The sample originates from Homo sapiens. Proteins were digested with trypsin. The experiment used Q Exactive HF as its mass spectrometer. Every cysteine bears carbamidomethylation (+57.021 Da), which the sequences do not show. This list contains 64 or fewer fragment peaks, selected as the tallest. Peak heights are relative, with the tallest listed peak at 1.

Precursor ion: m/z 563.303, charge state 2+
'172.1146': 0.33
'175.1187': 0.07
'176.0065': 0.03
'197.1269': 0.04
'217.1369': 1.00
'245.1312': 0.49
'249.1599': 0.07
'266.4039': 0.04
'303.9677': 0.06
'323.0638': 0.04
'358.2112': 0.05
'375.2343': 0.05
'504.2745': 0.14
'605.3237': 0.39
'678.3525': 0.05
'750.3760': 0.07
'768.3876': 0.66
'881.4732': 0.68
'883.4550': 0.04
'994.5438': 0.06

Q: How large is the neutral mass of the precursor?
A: 1124.591 Da, the result of (m/z minus 1.00728) times 2.

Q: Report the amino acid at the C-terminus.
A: Arginine (R)

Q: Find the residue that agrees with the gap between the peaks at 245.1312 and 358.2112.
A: Peak-to-peak difference 113.0800; matches leucine or isoleucine (L/I), residue mass 113.0841.

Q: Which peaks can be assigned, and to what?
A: 175.1187 = y1 +R, 375.2343 = y3 +VT, 504.2745 = y4 +E, 605.3237 = y5 +T, 768.3876 = y6 +Y, 881.4732 = y7 +L, 245.1312 = b2 +ML, 358.2112 = b3 +L, 750.3760 = y6-H2O, 217.1369 = a2

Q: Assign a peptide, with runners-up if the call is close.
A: MLLYTEVTR [99%]

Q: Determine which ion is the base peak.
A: You are looking at a2 at m/z 217.1369, which corresponds to the first 2 residues (ML), charge 1+, minus CO.